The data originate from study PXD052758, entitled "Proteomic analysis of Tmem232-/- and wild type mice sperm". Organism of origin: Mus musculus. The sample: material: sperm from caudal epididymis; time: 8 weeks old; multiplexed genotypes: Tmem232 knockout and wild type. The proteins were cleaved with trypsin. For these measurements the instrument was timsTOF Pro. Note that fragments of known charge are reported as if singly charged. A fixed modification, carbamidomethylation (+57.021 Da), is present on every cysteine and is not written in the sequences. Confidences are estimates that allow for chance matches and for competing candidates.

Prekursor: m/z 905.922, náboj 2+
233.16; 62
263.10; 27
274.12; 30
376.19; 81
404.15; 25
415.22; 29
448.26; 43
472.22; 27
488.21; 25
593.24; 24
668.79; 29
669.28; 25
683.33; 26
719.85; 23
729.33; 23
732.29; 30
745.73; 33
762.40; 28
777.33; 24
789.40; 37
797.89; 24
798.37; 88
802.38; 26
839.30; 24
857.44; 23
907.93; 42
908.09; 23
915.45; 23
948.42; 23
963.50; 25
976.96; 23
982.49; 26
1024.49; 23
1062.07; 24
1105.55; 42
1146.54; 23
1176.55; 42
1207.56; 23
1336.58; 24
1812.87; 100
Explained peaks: {"b3": 376.19, "a2": 233.16, "y11": 1176.55, "y7": 789.40, "y12(2+)": 668.79, "y12": 1336.58}
Call: LFDVCGSQDLESDLGR, 90%
Theoretical neutral mass: 1809.8203 Da; Intensity explained: 21%; Bonds covered: 4 of 15; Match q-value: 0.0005; Species: Mus musculus